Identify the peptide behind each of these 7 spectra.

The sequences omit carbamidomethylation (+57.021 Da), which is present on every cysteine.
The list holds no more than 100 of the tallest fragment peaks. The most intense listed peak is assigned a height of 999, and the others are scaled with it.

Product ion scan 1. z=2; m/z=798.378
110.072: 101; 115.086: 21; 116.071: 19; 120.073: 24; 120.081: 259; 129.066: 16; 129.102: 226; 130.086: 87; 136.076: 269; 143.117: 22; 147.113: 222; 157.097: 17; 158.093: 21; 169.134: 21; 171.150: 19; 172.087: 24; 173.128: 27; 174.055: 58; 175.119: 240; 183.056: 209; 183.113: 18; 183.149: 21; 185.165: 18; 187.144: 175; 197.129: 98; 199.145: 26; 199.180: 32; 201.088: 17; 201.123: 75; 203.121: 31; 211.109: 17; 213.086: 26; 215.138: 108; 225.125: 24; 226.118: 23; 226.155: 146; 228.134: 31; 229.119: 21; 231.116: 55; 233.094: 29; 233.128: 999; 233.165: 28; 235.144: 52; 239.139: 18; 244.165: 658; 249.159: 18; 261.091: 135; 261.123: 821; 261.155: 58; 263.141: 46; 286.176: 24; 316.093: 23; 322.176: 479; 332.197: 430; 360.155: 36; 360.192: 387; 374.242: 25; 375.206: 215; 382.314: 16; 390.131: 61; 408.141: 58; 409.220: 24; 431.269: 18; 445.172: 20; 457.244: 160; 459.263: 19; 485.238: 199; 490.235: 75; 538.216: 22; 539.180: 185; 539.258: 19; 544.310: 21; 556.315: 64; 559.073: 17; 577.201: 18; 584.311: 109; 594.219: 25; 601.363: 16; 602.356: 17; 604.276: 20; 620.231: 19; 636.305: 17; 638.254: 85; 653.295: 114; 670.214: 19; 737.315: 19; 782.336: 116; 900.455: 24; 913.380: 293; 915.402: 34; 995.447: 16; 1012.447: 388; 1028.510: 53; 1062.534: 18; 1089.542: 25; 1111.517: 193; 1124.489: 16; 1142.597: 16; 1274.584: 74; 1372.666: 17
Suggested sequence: (pyro)-QIPYVVMEYDMPK
Assignment confidence: 99%
Measured neutral mass: 1594.741 Da
Peak assignments: y1-H2O 129.102, y1-NH3 130.086, imm(Y) 136.076, y1 147.113, a2 197.129, b2 225.125, y2-H2O 226.155, y2 244.165, b3 322.176, int(PYV) 360.192, y3 375.206, int(EYD-H2O) 390.131, int(EYD) 408.141, a4 457.244, int(PYVV) 459.263, b4 485.238, y4 490.235, int(MEYD) 539.180, a5 556.315, b5 584.311, y5 653.295, y6 782.336, y7 913.380, y8 1012.447, y9 1111.517, y10 1274.584

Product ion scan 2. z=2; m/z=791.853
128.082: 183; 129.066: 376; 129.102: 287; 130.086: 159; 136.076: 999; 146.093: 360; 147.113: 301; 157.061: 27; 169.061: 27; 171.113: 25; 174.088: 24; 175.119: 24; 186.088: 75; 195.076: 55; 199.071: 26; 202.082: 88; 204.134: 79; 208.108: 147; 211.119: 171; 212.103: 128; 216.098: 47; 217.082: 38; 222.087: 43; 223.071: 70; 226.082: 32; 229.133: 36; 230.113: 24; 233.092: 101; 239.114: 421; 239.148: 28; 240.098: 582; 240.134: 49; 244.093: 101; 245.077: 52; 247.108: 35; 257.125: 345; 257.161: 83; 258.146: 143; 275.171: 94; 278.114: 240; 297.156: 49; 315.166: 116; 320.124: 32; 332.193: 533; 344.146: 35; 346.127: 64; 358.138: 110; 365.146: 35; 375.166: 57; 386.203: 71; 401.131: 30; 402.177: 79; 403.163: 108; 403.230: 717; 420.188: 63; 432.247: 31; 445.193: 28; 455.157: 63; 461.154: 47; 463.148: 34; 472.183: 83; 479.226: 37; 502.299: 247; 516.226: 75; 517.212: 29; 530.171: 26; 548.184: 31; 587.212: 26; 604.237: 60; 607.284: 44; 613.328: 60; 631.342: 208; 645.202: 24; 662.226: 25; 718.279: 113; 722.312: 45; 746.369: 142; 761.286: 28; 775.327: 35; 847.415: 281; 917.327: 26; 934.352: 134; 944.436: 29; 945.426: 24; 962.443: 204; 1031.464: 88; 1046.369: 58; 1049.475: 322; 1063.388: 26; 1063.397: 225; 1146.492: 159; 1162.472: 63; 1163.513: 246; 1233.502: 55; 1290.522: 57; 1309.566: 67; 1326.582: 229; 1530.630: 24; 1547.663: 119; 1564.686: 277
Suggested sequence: QQYNSDTDEVAGQK
Assignment confidence: 99%
Measured neutral mass: 1581.691 Da
Peak assignments: int(AG) 129.066, y1-H2O 129.102, y1-NH3 130.086, imm(Y) 136.076, y1 147.113, int(VA) 171.113, int(NS-CO) 174.088, int(GQ) 186.088, int(DT-H2O) 199.071, int(NS) 202.082, int(DT) 217.082, a2 229.133, b2-H2O 239.114, b2-NH3 240.098, int(DE) 245.077, b2 257.125, y2-H2O 257.161, y2-NH3 258.146, y2 275.171, int(YN) 278.114, y3-NH3 315.166, y3 332.193, int(DEV) 344.146, int(TDE) 346.127, int(YNS) 365.146, y4-NH3 386.203, b3-H2O 402.177, b3-NH3 403.163, y4 403.230, b3 420.188, int(TDEV) 445.193, int(DTDE) 461.154, y5 502.299, b4-H2O 516.226, b5-NH3 604.237, y6-H2O 613.328, y6 631.342, b6-H2O 718.279, y7 746.369, y8 847.415, b8-H2O 934.352, y9-H2O 944.436, y9 962.443, y10-H2O 1031.464, y10 1049.475, b9-H2O 1063.397, y11-NH3 1146.492, b10-H2O 1162.472, y11 1163.513, b11-H2O 1233.502, b12-H2O 1290.522, y12-NH3 1309.566, y12 1326.582

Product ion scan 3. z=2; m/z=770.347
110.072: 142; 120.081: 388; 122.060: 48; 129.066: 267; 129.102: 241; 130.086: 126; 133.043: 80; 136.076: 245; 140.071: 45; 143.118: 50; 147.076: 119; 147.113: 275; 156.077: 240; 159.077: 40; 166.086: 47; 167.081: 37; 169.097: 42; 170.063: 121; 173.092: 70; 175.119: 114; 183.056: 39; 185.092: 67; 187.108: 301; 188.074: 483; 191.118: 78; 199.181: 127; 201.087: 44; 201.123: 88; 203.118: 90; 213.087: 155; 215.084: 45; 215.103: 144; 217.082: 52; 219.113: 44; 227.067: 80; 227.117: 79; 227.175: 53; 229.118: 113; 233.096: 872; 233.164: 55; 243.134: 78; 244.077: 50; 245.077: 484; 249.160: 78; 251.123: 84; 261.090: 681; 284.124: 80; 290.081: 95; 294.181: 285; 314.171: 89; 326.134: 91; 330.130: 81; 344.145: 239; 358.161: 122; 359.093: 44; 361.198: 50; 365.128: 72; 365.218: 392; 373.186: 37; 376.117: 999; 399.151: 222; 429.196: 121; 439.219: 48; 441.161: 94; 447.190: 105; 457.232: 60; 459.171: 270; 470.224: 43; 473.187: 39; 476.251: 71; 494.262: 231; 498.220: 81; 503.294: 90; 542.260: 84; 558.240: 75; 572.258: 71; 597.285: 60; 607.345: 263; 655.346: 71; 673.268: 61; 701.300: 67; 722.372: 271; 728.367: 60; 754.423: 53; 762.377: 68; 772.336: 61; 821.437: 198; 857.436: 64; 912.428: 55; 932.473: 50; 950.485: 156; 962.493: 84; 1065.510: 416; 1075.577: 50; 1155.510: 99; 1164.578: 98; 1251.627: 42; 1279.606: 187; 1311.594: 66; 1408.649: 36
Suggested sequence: MEDVDEVDLEAFK
Assignment confidence: 99%
Measured neutral mass: 1538.679 Da
Peak assignments: imm(F) 120.081, y1-H2O 129.102, y1-NH3 130.086, y1 147.113, int(EA-CO) 173.092, int(DV-CO) 187.108, int(AF-CO) 191.118, int(EA) 201.087, int(EV-CO) 201.123, int(DV) 215.103, int(ED-CO) 217.082, int(AF) 219.113, int(ED-H2O) 227.067, int(EV) 229.118, a2 233.096, int(LE) 243.134, int(ED) 245.077, b2 261.090, y2 294.181, int(LEA) 314.171, int(EDV-H2O) 326.134, int(DVD) 330.130, int(EDV) 344.145, int(DLE) 358.161, y3 365.218, b3 376.117, int(DLEA) 429.196, int(EVDL) 457.232, int(EDVD) 459.171, y4-H2O 476.251, y4 494.262, y5 607.345, y6 722.372, y7 821.437, y8-H2O 932.473, y8 950.485, y9 1065.510, y10 1164.578, y11 1279.606, y12 1408.649

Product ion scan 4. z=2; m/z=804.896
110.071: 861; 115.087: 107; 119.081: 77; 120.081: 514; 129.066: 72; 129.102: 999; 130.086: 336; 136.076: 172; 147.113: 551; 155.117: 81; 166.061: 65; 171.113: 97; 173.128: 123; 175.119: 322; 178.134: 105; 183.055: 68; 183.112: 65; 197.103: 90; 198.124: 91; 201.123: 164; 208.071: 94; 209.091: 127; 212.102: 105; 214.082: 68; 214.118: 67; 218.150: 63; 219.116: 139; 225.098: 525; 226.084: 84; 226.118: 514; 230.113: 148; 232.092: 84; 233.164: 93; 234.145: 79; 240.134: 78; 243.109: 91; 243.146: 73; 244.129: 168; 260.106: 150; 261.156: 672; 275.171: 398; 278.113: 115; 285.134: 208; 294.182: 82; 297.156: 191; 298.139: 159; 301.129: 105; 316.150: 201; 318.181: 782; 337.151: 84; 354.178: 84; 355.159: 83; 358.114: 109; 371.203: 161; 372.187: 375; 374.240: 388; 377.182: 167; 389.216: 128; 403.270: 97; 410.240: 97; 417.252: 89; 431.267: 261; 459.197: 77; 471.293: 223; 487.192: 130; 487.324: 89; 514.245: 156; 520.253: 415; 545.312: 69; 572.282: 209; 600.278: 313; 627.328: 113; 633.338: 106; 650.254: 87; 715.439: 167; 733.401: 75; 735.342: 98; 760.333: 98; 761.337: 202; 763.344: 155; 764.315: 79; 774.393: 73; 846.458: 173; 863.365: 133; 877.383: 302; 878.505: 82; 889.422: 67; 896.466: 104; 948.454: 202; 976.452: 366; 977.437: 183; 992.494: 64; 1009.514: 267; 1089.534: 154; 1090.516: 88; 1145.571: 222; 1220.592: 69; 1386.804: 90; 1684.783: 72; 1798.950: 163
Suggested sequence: ISDFHYNVIMQNK
Assignment confidence: 99%
Measured neutral mass: 1607.777 Da
Peak assignments: imm(H) 110.071, imm(F) 120.081, y1-H2O 129.102, y1-NH3 130.086, imm(Y) 136.076, y1 147.113, a2 173.128, b2-H2O 183.112, b2 201.123, y2-H2O 243.146, y2-NH3 244.129, y2 261.156, b3-H2O 298.139, b3 316.150, y3-H2O 371.203, y3-NH3 372.187, int(YNV) 377.182, y3 389.216, int(SDFH) 487.192, y4 520.253, a5 572.282, b5 600.278, y5 633.338, a6 735.342, b6 763.344, b7 877.383, a8 948.454, b8 976.452, y8-NH3 992.494, y8 1009.514, b9 1089.534

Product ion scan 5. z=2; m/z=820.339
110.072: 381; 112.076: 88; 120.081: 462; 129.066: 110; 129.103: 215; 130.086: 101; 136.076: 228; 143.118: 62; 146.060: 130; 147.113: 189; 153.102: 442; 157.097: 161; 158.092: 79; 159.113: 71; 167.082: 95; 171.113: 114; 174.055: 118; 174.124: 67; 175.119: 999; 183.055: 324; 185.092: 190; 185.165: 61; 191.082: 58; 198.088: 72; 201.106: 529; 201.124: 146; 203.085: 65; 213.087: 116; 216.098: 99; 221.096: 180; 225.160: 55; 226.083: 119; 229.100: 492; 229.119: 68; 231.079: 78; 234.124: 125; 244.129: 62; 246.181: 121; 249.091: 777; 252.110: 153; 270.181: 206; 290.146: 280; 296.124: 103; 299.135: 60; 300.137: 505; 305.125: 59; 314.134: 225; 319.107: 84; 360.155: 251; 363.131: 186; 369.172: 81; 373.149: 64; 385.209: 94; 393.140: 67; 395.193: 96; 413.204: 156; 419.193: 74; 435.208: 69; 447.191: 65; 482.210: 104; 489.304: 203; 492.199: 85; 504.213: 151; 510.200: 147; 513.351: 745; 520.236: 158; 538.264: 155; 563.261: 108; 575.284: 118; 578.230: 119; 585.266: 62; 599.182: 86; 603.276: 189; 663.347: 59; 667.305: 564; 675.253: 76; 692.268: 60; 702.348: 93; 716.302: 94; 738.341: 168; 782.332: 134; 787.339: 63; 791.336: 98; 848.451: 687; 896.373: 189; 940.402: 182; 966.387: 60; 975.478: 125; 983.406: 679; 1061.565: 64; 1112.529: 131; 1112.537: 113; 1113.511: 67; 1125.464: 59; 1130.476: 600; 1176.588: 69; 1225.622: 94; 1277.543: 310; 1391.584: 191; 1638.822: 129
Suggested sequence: M(ox)TNFFSNDFTEDR
Assignment confidence: 99%
Measured neutral mass: 1638.663 Da
Peak assignments: imm(F) 120.081, y1-NH3 158.092, y1 175.119, b2-CH4SO 185.092, a2 221.096, b2-H2O 231.079, b2 249.091, y2 290.146, b3-CH4SO 299.135, b3 363.131, a4 482.210, b4 510.200, y4 520.236, y5 667.305, y6 782.332, y7 896.373, y8-NH3 966.387, y8 983.406, y9 1130.476, y10 1277.543, y11 1391.584

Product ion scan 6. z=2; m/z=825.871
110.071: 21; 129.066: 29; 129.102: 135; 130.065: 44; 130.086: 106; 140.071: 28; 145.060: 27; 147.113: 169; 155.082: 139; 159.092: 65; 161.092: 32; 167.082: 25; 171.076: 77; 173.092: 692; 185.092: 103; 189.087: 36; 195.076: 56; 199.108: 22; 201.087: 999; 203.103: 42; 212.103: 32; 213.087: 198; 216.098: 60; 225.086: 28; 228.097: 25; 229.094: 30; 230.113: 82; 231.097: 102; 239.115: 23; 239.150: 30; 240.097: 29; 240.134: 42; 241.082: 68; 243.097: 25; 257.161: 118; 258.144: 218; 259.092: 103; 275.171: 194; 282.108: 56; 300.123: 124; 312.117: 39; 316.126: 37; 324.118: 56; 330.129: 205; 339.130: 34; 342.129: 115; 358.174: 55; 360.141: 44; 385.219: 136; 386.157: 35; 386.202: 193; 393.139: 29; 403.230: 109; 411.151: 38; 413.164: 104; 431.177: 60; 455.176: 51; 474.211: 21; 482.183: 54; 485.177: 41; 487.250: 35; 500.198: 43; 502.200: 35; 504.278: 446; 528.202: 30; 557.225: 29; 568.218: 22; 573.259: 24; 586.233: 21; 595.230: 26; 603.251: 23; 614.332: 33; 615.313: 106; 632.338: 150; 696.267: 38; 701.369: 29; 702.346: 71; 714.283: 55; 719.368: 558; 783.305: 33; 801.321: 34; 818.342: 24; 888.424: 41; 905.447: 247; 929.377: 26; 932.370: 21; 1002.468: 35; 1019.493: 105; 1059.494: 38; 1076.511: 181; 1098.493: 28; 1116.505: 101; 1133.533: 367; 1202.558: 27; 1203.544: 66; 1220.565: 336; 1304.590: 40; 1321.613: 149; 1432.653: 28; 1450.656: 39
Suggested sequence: AEETSGGNWSQTQQK
Assignment confidence: 99%
Measured neutral mass: 1649.727 Da
Peak assignments: y1-H2O 129.102, y1-NH3 130.086, int(SG) 145.060, y1 147.113, imm(W) 159.092, int(TS-CO) 161.092, int(TS-H2O) 171.076, a2 173.092, int(TS) 189.087, b2 201.087, int(ET-CO) 203.103, int(QT-H2O) 212.103, int(ET-H2O) 213.087, int(SQ) 216.098, int(GGN) 229.094, int(QT) 230.113, int(ET) 231.097, int(EE-H2O) 241.082, y2-H2O 257.161, y2-NH3 258.144, int(EE) 259.092, y2 275.171, b3-H2O 312.117, int(SGGN) 316.126, b3 330.129, int(EET-H2O) 342.129, int(QTQ) 358.174, int(EET) 360.141, y3-H2O 385.219, y3-NH3 386.202, y3 403.230, b4-H2O 413.164, b4 431.177, y4-NH3 487.250, b5-H2O 500.198, y4 504.278, b6-H2O 557.225, y5-NH3 615.313, y5 632.338, y6-NH3 702.346, y6 719.368, y7-NH3 888.424, y7 905.447, b9 932.370, y8-NH3 1002.468, y8 1019.493, y9-NH3 1059.494, y9 1076.511, y10-NH3 1116.505, y10 1133.533, y11-H2O 1202.558, y11-NH3 1203.544, y11 1220.565, y12-NH3 1304.590, y12 1321.613, y13-H2O 1432.653, y13 1450.656

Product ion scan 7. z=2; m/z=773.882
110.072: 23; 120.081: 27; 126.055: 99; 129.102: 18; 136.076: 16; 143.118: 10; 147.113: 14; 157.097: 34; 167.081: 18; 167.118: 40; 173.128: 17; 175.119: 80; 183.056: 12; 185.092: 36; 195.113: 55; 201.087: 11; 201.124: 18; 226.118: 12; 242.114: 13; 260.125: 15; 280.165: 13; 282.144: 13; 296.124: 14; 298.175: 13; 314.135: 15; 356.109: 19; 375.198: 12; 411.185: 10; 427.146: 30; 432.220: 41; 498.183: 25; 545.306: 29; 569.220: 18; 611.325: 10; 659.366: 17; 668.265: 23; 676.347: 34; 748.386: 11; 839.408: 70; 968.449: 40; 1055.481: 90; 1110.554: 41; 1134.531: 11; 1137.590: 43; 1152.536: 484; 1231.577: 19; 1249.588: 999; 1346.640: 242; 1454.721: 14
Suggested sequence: LSPPPSEYMLGAER
Assignment confidence: 99%
Measured neutral mass: 1545.749 Da
Peak assignments: imm(Y) 136.076, int(SP-CO) 157.097, int(SP-H2O) 167.081, int(PP-CO) 167.118, a2 173.128, y1 175.119, int(SP) 185.092, int(PP) 195.113, int(AE) 201.087, b2 201.124, b3-H2O 280.165, int(SPP) 282.144, int(PSE-H2O) 296.124, b3 298.175, int(PSE) 314.135, y3 375.198, int(PPSE) 411.185, y4 432.220, y5 545.306, y6 676.347, y7 839.408, y8 968.449, y9 1055.481, y10-H2O 1134.531, y10 1152.536, y11-H2O 1231.577, y11 1249.588, y12 1346.640

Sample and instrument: Species in the dataset: Spodoptera frugiperda and Trichoplusia ni. The peptides result from digestion with trypsin. The peak lists were processed by MaxQuant, which moves fragments of known charge to their 1+ m/z.